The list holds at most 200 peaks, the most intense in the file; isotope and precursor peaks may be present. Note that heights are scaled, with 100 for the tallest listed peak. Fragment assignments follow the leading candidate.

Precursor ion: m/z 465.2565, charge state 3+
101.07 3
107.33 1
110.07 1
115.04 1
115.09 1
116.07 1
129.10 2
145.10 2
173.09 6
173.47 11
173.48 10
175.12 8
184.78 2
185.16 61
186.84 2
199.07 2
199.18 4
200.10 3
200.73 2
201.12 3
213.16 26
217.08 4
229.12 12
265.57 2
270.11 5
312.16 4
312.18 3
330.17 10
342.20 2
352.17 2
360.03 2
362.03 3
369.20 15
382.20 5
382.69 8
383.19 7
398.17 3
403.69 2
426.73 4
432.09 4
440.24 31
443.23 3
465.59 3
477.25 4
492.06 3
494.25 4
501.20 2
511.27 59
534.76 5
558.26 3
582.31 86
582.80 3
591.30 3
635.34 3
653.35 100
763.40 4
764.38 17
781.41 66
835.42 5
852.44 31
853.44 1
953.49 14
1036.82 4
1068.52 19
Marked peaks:
y1+ +R: 175.12
y2+ +H: 312.18
y3+ +G: 369.20
y4+ +A: 440.24
y5+ +A: 511.27
y6+ +A: 582.31
y7+ +A: 653.35
y8+ +Q: 781.41
y9+ +A: 852.44
y9++: 426.73
y10+ +T: 953.49
y10++: 477.25
y11+ +D: 1068.52
y11++: 534.76
y12++ +L: 591.30
b2+ +VL: 213.16
y3-NH3+: 352.17
y5-NH3+: 494.25
y8-NH3+: 764.38
y8-NH3++: 382.69
y9-NH3+: 835.42
a2+: 185.16
internal TA-CO: 145.10
internal TA: 173.09
internal DT-H2O: 199.07
internal AQ: 200.10
internal LD-CO: 201.12
internal DT: 217.08
internal LD: 229.12
internal LDT-H2O: 312.16
internal LDT: 330.17
internal LLD: 342.20
imm Q: 101.07
imm H: 110.07
y8-NH3++ M+1: 383.19
y9+ M+1: 853.44
Candidates:
#1 VLLDTAQAAAAGHR [0.99]
Modified residues: none
Molecular formula: C59H100N20O19
Intensity explained: 87%
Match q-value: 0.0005
Source protein: Lysosomal alpha-mannosidase (MAN2B1, O00754)
Protein positions: 844-857
Species: Homo sapiens

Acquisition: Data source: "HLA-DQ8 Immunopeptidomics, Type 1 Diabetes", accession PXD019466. Sample source (organism): Homo sapiens. The analysis was done without digesting the sample with a protease. The mass spectrometer was Orbitrap Fusion.